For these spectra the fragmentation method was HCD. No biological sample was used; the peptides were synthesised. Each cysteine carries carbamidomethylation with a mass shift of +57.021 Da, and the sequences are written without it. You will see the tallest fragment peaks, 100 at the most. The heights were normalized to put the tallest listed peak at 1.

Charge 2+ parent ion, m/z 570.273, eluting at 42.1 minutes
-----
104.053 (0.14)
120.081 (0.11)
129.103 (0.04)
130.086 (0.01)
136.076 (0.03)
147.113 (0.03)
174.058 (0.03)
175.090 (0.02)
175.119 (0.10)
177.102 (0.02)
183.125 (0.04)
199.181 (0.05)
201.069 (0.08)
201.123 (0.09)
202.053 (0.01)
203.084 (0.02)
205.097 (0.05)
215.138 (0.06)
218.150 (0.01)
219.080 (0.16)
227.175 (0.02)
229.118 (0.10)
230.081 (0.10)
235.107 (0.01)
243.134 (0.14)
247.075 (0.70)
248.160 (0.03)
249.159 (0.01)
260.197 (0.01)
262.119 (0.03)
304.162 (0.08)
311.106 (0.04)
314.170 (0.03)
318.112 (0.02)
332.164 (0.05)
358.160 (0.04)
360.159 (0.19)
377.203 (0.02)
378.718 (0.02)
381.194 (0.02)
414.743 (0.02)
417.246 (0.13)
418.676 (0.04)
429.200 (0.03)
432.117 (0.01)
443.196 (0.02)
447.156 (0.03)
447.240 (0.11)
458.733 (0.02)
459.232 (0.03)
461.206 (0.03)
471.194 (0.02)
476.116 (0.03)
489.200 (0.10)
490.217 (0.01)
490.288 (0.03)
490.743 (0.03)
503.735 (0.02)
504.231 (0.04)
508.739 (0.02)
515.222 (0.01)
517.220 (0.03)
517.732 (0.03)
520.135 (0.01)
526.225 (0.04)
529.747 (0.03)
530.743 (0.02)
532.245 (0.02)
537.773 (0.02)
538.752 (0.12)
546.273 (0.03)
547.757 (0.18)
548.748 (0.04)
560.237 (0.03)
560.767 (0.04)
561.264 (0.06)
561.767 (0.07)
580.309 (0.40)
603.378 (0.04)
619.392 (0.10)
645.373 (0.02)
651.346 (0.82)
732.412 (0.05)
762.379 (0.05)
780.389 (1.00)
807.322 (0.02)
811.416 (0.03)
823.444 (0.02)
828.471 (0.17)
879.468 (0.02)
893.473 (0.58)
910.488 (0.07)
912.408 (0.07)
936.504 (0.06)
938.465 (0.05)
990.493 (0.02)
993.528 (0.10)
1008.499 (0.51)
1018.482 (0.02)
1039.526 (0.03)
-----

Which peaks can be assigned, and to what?
y1 (175.12), y2 (304.16), y3 (417.25), y4 (580.31), y5 (651.35), y6 (780.39), y7 (893.47), y7²⁺ (447.24), y8 (1008.50), b2 (247.08), b3 (360.16), b4 (489.20), b5 (560.24), y6-H2O (762.38), y8-H2O (990.49), b4-H2O (471.19), a2 (219.08), a3 (332.16), a4 (461.21), a5 (532.25), parent-H2O²⁺ (561.26), int DI-CO (201.12), int IE-CO (215.14), int DI (229.12), int AY (235.11), int IE (243.13), int IEA (314.17), int DIE (358.16), int DIEA (429.20), imm M (104.05), imm Y (136.08), parent-H2O²⁺ iso1 (561.77)

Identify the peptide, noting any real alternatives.
MDIEAYLER
ID confidence: 99%
Looks chimeric with: MADFWLTEK (2+, m/z 570.77): y1 (147.11), b2 (203.08), b3 (318.11), y3 (377.20), y4 (490.29), y7 (938.47)